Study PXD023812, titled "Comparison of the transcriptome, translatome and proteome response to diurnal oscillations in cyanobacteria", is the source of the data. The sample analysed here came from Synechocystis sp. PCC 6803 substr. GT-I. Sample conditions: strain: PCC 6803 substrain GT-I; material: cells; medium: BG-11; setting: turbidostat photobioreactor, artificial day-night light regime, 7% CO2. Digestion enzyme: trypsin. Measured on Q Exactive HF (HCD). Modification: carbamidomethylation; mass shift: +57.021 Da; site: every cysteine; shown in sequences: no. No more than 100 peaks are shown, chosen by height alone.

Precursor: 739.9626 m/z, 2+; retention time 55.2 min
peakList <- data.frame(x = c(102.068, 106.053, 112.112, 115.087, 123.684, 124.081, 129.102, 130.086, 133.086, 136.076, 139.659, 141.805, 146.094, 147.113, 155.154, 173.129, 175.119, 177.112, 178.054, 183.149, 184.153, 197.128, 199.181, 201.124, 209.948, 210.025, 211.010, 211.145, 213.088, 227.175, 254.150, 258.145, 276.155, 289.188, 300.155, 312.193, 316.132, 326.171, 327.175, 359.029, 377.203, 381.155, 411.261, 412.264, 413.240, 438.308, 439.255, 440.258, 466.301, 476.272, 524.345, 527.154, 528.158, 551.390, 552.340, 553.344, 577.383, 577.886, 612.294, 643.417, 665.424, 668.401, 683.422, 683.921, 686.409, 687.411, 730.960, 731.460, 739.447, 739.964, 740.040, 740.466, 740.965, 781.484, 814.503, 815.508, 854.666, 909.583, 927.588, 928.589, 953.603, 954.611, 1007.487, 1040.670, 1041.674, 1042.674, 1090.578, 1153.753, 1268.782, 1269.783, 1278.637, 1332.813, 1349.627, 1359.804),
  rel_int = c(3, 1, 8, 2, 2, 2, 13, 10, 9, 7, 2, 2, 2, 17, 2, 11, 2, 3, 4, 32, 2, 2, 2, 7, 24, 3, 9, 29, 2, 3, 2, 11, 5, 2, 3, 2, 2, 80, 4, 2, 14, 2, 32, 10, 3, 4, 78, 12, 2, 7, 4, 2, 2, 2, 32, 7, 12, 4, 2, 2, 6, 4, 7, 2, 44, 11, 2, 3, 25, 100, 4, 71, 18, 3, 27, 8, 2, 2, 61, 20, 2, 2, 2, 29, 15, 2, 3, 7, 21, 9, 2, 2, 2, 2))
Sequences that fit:
* [Delta:H(2)C(2)]-LADLIIKPIVTEK | 85%
Modified residues: an acetaldehyde adduct on the N-terminus | Monoisotopic mass: 1477.9120 Da | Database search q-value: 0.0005 | From protein: Large ribosomal subunit protein uL23 (rplW, P73318) | Protein positions: 10-22 | Taxon: Synechocystis sp.
Identified fragments: 112.112: a_1, 129.102: y_1-H2O, 130.086: y_1-NH3, 147.113: y_1, 173.129: VT-CO internal, 183.149: a_2, 184.153: a_2 iso1, 199.181: LI-CO internal, 201.124: VT internal, 211.145: b_2, 227.175: LI internal, 258.145: y_2-H2O, 276.155: y_2, 300.155: ADL internal, 326.171: b_3, 327.175: b_3 iso1, 377.203: y_3, 411.261: a_4, 412.264: a_4 iso1, 413.240: ADLI internal, 438.308: KPIV internal, 439.255: b_4, 440.258: b_4 iso1, 476.272: y_4, 524.345: a_5, 552.340: b_5, 553.344: b_5 iso1, 577.383: y_10 2+, 577.886: y_10 2+ iso1, 665.424: b_6, 668.401: y_6-H2O, 686.409: y_6, 687.411: y_6 iso1, 730.960: p-H2O 2+, 731.460: p-H2O 2+ iso1, 739.964: p 2+, 740.466: p 2+ iso1, 740.965: p 2+ iso2, 814.503: y_7, 815.508: y_7 iso1, 909.583: y_8-H2O, 927.588: y_8, 928.589: y_8 iso1, 1040.670: y_9, 1041.674: y_9 iso1, 1042.674: y_9 iso2, 1153.753: y_10, 1268.782: y_11, 1269.783: y_11 iso1, 1332.813: b_12